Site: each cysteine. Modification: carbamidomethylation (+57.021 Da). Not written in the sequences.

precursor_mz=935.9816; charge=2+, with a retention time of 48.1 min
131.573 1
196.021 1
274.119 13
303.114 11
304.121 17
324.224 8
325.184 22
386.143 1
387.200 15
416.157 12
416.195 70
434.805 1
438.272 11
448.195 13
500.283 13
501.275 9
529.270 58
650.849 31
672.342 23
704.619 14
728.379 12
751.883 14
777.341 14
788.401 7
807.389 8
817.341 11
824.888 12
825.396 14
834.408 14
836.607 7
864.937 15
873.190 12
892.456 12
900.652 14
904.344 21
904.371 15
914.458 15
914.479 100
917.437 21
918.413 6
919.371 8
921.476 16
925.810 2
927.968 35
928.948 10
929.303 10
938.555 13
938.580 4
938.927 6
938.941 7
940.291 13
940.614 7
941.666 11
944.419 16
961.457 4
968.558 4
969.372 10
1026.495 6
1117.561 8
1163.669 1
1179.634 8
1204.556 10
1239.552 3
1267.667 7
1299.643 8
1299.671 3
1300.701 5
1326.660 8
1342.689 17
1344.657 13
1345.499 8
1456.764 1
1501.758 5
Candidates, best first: no confident match
Measured neutral mass: 1869.949 Da

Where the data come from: The sample: organism: Macaca fascicularis; material: sperm. Digest: trypsin. The instrument in this experiment was timsTOF Pro.